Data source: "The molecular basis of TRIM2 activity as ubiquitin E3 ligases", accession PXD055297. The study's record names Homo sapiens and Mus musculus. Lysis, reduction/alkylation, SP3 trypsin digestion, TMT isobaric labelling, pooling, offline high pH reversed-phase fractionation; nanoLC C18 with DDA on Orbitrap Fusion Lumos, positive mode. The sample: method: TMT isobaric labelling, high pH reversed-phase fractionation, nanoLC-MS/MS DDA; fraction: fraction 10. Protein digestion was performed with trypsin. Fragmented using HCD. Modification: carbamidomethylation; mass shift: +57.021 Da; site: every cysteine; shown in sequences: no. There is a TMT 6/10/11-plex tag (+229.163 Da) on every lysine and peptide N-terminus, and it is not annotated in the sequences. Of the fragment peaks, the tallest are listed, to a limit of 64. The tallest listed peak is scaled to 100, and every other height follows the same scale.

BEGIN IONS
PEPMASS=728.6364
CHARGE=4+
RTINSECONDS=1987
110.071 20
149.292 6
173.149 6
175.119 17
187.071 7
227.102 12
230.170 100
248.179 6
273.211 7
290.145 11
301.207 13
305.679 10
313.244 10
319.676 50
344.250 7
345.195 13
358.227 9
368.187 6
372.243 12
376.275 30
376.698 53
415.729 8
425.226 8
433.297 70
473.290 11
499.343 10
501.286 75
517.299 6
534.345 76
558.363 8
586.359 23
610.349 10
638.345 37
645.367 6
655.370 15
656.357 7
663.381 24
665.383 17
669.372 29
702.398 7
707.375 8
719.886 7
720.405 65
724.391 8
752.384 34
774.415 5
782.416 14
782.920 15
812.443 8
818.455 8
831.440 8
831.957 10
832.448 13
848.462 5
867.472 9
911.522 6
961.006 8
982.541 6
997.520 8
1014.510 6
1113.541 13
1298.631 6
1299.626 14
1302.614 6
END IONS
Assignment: AAEHNPMKPEVAGEGSQGETGK
Match confidence: near certain
Modifications: only the fixed ones
Chemical formula: C115[13C]12H206N31[15N]3O41S
Bond coverage: 16 of 21
Ions assigned: {"376.28": "y1", "433.30": "y2", "534.35": "y3", "663.38": "y4", "720.41": "y5", "848.46": "y6", "301.21": "b1", "372.24": "b2", "501.29": "b3", "638.35": "b4", "319.68": "b4^2", "752.38": "b5", "376.70": "b5^2", "425.23": "b6^2", "669.37": "b8^2", "782.42": "b10^2", "831.96": "b11^2", "867.47": "b12^2", "702.40": "y5-H2O", "415.73": "y6-H2O^2", "368.19": "b5-NH3^2", "273.21": "a1", "344.25": "a2", "473.29": "a3", "610.35": "a4", "724.39": "a5", "187.07": "GE internal", "227.10": "PE internal", "586.36": "PMK internal", "911.52": "PMKPEV internal", "110.07": "imm. H", "230.17": "tag ion", "782.92": "b10^2 isotope"}